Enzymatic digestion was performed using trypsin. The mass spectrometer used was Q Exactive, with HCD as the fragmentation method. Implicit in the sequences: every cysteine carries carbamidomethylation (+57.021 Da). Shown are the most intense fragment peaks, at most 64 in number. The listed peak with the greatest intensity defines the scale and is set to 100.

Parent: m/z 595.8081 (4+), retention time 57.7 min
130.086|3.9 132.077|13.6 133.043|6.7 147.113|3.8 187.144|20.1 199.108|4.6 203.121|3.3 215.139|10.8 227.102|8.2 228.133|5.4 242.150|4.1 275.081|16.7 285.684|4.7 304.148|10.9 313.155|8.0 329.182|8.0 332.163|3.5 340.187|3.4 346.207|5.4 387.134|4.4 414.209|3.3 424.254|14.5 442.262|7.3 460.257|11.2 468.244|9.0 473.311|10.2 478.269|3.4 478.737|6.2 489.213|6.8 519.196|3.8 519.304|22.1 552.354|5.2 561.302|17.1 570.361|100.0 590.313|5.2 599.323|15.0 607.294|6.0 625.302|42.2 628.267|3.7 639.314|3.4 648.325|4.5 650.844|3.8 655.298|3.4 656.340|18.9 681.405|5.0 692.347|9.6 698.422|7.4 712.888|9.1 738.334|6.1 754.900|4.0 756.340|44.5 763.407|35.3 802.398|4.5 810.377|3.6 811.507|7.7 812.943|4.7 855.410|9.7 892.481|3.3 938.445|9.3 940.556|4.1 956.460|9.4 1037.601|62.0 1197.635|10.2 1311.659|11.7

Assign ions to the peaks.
[(147.113, "y1+"), (473.311, "y4+"), (570.361, "y5+"), (285.684, "y5++"), (698.422, "y6+"), (811.507, "y7+"), (940.556, "y8+"), (1037.601, "y9+"), (519.304, "y9++"), (1197.635, "y10+"), (599.323, "y10++"), (656.340, "y11++"), (712.888, "y12++"), (763.407, "y13++"), (812.943, "y14++"), (478.269, "b4+"), (625.302, "b5+"), (313.155, "b5++"), (756.340, "b6+"), (855.410, "b7+"), (956.460, "b8+"), (478.737, "b8++"), (130.086, "y1-NH3+"), (552.354, "y5-H2O+"), (590.313, "y10-H2O++"), (754.900, "y13-NH3++"), (460.257, "b4-H2O+"), (561.302, "b5-CH4SO+"), (607.294, "b5-H2O+"), (304.148, "b5-H2O++"), (692.347, "b6-CH4SO+"), (738.334, "b6-H2O+"), (938.445, "b8-H2O+"), (187.144, "int. TL-CO"), (199.108, "int. PT"), (215.139, "int. TL"), (227.102, "int. PE"), (228.133, "int. LN"), (242.150, "int. LQ"), (275.081, "int. NC"), (329.182, "int. TLN"), (332.163, "int. MVT"), (340.187, "int. PEL"), (387.134, "int. CPE"), (424.254, "int. PPTK"), (468.244, "int. PELQ"), (489.213, "int. TLNC"), (133.043, "C(cam) immonium")]

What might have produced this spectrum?
KFTTM[+15.9949]MVTLNCPELQPPTKK
Confidence in the match: very high

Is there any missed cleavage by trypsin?
2, on the C-terminal side of K1 and K19.